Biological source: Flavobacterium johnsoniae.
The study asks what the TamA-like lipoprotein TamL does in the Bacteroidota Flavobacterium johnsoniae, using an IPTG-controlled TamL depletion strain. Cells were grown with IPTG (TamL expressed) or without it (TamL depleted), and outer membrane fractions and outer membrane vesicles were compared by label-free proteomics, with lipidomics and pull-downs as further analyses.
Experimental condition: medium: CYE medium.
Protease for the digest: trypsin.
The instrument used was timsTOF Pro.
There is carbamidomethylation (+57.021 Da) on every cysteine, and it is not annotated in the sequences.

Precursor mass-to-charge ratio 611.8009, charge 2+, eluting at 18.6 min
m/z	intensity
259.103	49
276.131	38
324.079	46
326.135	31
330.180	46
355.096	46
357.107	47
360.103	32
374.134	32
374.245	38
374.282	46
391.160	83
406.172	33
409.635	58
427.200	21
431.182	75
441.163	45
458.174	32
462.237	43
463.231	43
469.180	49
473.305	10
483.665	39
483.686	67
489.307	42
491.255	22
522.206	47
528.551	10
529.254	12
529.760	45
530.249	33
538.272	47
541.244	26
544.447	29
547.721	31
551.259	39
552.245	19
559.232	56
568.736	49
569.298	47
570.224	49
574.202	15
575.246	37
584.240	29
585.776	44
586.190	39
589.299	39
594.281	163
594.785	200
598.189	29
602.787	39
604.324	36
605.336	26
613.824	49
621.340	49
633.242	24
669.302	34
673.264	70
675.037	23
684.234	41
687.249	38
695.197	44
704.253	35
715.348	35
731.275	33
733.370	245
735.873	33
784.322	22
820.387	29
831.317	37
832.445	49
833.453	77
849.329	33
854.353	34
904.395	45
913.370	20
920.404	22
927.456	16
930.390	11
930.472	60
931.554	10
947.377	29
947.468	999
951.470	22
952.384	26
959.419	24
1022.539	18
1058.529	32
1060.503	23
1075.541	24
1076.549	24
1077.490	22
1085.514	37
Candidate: FQDVEDDVKK
Confidence in the match: 99%
Mods: none; Monoisotopic mass: 1221.5877 Da; Bonds covered: 7 of 9; Organism: Flavobacterium johnsoniae; Precursor neutral mass: 1221.587 Da; Specificity: one end was not made by the enzyme; Order taken from the database: V8-K10
Explained peaks:
b2-NH3	259.103
b2	276.131
internal EDD	360.103
b3-NH3	374.134
y3	374.282
b3	391.160
y4	489.307
y9-H2O 2+	529.254
y9-NH3 2+	529.760
y9 2+	538.272
p-H2O 2+	602.787
y5	604.324
y6-H2O	715.348
y6	733.370
b7-H2O	831.317
y7	832.445
b7	849.329
b8-H2O	930.390
y8	947.468
y9	1075.541
y9 isotope	1076.549